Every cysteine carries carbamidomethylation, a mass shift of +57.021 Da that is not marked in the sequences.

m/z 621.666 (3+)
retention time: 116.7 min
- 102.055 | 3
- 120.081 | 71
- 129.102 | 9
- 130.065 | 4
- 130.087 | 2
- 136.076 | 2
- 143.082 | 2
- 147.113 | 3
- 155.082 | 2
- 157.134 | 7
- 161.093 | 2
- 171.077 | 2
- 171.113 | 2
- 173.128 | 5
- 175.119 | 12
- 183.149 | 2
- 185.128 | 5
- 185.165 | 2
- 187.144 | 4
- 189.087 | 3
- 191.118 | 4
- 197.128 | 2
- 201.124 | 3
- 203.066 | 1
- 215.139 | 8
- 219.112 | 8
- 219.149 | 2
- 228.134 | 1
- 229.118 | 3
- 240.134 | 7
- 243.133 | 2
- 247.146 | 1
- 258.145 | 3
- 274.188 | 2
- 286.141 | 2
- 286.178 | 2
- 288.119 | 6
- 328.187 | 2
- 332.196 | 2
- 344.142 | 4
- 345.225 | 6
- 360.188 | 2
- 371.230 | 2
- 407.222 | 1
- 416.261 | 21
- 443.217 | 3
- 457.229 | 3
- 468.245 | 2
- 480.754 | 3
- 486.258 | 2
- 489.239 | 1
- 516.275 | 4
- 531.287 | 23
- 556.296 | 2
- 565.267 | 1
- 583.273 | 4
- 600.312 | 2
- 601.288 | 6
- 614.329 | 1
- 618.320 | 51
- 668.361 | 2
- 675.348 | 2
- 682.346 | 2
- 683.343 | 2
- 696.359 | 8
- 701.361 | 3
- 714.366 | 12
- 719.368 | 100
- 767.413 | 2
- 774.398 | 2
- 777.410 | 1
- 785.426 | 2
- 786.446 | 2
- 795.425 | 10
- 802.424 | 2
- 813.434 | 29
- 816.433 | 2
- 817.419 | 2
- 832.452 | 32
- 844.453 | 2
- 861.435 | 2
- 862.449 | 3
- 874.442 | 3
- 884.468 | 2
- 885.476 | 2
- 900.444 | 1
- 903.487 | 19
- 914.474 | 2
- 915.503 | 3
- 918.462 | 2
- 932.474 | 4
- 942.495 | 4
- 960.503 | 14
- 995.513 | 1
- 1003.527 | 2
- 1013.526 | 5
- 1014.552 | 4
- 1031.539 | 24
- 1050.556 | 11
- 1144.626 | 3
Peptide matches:
* EKIDDLVFAITSDAAVR 0.99
PTMs: none
Chemical formula: C82H135N21O28
Matched intensity: 85%
Bonds covered: 15 of 16
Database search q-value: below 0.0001
Measured neutral mass: 1861.976 Da
Order taken from the database: E1-K2
Assignments:
102.06	a1
120.08	immonium F
143.08	int(AA)
157.13	int(AI-CO)
161.09	int(TS-CO)
171.08	int(TS-H2O)
171.11	int(AV)
175.12	y1
185.13	int(AI)
187.14	int(IT-CO)
189.09	int(TS)
191.12	int(FA-CO)
197.13	int(IT-H2O)
201.12	int(ID-CO)
203.07	int(SD)
215.14	int(IT)
219.11	int(FA)
219.15	int(VF-CO)
229.12	int(ID)
240.13	b2-H2O
247.15	int(VF)
258.15	b2
274.19	y2
286.18	int(AIT)
328.19	int(DLV)
332.20	int(FAI)
344.14	int(IDD)
345.23	y3
360.19	y7^2
371.23	b3
407.22	b7^2
416.26	y4
443.22	int(DDLV)
457.23	int(IDDL)
468.25	b4-H2O
480.75	b8^2
486.26	b4
516.28	b9^2
531.29	y5
583.27	b5-H2O
600.31	y6-H2O
601.29	b5
614.33	b11-H2O^2
618.32	y6
696.36	b6-H2O
701.36	y7-H2O
714.37	b6
719.37	y7
795.43	b7-H2O
813.43	b7
832.45	y8
885.48	y9-H2O
903.49	y9
942.50	b8-H2O
960.50	b8
1013.53	b9-H2O
1031.54	b9
1050.56	y10
1144.63	b10

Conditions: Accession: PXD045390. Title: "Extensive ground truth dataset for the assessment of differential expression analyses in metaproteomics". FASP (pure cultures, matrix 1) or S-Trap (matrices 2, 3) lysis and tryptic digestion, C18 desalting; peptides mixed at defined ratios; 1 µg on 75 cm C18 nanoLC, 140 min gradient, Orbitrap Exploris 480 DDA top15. Digestion: trypsin. Which instrument and fragmentation? Orbitrap Exploris 480 and HCD.